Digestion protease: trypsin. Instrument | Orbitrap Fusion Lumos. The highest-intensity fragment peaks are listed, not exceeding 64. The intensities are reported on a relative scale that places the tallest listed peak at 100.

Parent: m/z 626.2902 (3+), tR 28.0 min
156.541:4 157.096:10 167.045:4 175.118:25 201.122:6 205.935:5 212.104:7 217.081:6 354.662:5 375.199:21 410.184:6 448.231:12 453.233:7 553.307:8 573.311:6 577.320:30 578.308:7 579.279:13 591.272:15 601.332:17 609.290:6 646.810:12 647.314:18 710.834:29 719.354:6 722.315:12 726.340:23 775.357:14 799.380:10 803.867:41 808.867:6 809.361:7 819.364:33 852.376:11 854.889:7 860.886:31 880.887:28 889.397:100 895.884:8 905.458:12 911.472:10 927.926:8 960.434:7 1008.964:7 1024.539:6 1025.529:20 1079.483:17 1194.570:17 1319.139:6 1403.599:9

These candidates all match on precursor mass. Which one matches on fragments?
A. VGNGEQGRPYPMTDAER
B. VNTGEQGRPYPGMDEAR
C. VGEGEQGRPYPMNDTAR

Final answer: A, VGNGEQGRPYPMTDAER. Tally of matched b and y ions: 14 for A, 3 for B and 4 for C.

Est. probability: 99%
Fragment ions:
157.096 → b2
175.118 → y1
217.081 → internal TD
375.199 → y3
410.184 → y7(2+)
591.272 → y5
609.290 → y10-H2O(2+)
646.810 → y11(2+)
647.314 → y11(2+)+i
710.834 → y12(2+)
722.315 → y6
775.357 → y13(2+)
803.867 → y14(2+)
819.364 → y7
852.376 → y15-NH3(2+)
860.886 → y15(2+)
880.887 → y16-NH3(2+)
889.397 → y16(2+)
1079.483 → y9